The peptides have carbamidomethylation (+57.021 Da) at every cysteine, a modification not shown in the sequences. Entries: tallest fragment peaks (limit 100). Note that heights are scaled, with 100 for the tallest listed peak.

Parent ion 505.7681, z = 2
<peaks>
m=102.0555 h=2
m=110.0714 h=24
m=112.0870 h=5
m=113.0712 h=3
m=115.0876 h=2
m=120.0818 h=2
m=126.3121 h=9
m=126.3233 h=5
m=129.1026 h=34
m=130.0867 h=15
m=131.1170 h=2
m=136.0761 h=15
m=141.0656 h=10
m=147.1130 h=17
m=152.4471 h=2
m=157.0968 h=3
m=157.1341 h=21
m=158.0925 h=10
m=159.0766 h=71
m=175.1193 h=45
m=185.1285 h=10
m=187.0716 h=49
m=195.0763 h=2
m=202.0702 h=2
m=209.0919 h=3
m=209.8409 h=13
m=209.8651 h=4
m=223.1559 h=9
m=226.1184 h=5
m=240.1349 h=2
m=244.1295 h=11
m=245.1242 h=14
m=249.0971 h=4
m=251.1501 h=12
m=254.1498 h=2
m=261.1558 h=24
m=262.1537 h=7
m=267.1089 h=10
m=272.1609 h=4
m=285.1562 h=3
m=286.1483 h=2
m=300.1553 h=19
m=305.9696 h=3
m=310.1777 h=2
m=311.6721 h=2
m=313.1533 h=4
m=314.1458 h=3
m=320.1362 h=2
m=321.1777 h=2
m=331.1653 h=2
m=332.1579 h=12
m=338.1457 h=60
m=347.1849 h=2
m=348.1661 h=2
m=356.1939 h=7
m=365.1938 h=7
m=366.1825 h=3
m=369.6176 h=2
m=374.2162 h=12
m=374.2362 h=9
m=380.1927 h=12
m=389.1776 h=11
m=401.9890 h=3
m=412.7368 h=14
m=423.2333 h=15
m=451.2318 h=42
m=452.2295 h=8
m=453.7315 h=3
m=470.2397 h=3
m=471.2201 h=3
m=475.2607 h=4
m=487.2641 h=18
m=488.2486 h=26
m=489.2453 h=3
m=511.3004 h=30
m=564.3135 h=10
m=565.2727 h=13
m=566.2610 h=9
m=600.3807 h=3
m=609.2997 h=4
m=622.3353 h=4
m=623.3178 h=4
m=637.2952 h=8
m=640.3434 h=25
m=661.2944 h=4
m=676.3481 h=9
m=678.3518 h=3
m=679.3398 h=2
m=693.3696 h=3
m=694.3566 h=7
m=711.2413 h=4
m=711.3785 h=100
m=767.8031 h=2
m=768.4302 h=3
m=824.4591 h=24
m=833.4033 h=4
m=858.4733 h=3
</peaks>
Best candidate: DAIAEHINK
Match probability: 99%
Elemental formula: C43H71N13O15
Calculated monoisotopic mass: 1009.5193 Da
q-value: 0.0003
From protein: Aminotransferase (CD630_28280, Q183R4)
Measured neutral mass: 1009.522 Da
Interpreted peaks: y1+ = 147.1130, y2+ = 261.1558, y3+ = 374.2362, y4+ = 511.3004, y5+ = 640.3434, y6+ = 711.3785, y6++ = 356.1939, y7+ = 824.4591, y7++ = 412.7368, b2+ = 187.0716, b3+ = 300.1553, b6+ = 637.2952, y1-H2O+ = 129.1026, y1-NH3+ = 130.0867, y2-NH3+ = 244.1295, y5-H2O+ = 622.3353, y5-NH3+ = 623.3178, y5-H2O++ = 311.6721, y6-H2O+ = 693.3696, y6-NH3+ = 694.3566, y6-H2O++ = 347.1849, a2+ = 159.0766, a3+ = 272.1609, a6+ = 609.2997, int. AI-CO = 157.1341, int. AI = 185.1285, int. HI-CO = 223.1559, int. EH-H2O = 249.0971, int. HI = 251.1501, int. EH = 267.1089, int. AEH-H2O = 320.1362, int. AEH = 338.1457, int. HIN = 365.1938, int. EHI = 380.1927, int. IAEH = 451.2318, Imm-E = 102.0555, Imm-H = 110.0714

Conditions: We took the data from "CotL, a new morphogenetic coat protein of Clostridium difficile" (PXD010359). Organism: Clostridioides difficile 630. The sample: strain: 630; material: spores; extract: total spore proteins, urea 8 M. The enzyme used for digestion was trypsin. The measurements used Q Exactive HF as the mass spectrometer and HCD for fragmentation.